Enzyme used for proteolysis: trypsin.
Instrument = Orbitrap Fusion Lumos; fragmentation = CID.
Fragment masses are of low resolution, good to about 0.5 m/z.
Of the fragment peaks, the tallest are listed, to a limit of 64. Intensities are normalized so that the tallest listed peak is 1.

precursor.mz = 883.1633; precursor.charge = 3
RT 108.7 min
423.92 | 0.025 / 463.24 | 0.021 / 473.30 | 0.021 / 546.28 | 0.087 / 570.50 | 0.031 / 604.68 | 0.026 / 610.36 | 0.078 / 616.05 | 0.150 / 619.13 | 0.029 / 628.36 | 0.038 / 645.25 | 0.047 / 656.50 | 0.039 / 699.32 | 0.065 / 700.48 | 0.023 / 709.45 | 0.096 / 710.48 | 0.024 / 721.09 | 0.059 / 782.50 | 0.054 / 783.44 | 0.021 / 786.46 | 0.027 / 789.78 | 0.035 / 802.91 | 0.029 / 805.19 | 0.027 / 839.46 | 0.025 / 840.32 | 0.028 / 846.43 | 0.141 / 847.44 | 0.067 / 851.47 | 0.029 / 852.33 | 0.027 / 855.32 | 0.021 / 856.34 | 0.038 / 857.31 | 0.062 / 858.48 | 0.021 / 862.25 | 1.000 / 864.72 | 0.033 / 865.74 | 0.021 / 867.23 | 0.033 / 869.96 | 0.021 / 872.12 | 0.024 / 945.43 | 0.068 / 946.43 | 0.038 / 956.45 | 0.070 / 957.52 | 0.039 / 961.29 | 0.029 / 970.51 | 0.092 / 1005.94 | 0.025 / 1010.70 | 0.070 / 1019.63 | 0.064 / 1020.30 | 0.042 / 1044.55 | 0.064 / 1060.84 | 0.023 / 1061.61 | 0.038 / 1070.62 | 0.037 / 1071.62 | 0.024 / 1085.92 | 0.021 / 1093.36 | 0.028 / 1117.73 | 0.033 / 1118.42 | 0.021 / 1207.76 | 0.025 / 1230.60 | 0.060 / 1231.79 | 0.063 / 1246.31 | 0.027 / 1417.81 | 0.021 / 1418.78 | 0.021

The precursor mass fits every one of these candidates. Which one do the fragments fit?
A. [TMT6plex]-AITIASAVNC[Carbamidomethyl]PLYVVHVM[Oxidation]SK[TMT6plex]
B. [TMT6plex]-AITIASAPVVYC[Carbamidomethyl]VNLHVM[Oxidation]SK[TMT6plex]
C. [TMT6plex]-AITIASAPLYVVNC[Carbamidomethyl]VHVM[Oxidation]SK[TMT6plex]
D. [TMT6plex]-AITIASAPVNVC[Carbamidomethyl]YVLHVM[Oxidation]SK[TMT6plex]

It is A, [TMT6plex]-AITIASAVNC[Carbamidomethyl]PLYVVHVM[Oxidation]SK[TMT6plex].

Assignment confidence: secure, 99%
Interpreted peaks:
ion	m/z
y2	463.24
b10^2	616.05
b4	628.36
b5	699.32
b5 M+1	700.48
y4 or y10^2	709.45
b6	786.46
b7-H2O	839.46
y5	846.43
y5 M+1	847.44
y6	945.43
y6 M+1	946.43
b8	956.45
b8 M+1	957.52
b16^2	970.51
b17^2	1019.63
y7	1044.55
b9	1070.62
b9 M+1	1071.62
y18^2	1117.73
b10	1230.60
y10	1417.81
y10 M+1	1418.78